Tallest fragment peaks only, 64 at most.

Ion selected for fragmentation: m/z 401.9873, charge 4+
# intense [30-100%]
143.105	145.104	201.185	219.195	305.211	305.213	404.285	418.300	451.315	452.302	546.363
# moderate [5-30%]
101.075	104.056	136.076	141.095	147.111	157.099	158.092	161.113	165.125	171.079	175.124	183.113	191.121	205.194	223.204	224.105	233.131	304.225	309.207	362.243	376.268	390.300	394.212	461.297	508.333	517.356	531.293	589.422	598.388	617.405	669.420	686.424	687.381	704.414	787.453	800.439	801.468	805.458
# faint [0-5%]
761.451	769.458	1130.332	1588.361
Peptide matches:
1) [+304.2054]-IQASTMAFK[+304.2054], confident
Formula: C58[13C]14H121N17[15N]2O19S
Calculated mass: 1603.9217 Da
Precursor mass error: -1.0 ppm
Matched intensity: 34%
Bonds covered: 7 of 8
From protein: Transgelin-2 (TAGLN2, P37802)
Protein's organism: Homo sapiens
Observed mass: 1603.920 Da
Residues the ladder does not order: A3-S4
Identified fragments: 305.211: tag ion; 390.300: a1+; 418.300: b1+; 451.315: y1+; 546.363: b2+; 598.388: y2+; 669.420: y3+; 686.424: b4-H2O+; 687.381: b4-NH3+; 704.414: b4+; 787.453: b5-H2O+; 805.458: b5+

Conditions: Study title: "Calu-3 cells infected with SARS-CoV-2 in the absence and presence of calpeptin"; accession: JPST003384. Organism of origin: Homo sapiens. Experimental condition: strain: Calu-3; material: cells. The peptides result from digestion with trypsin. Data were collected on TripleTOF 5600.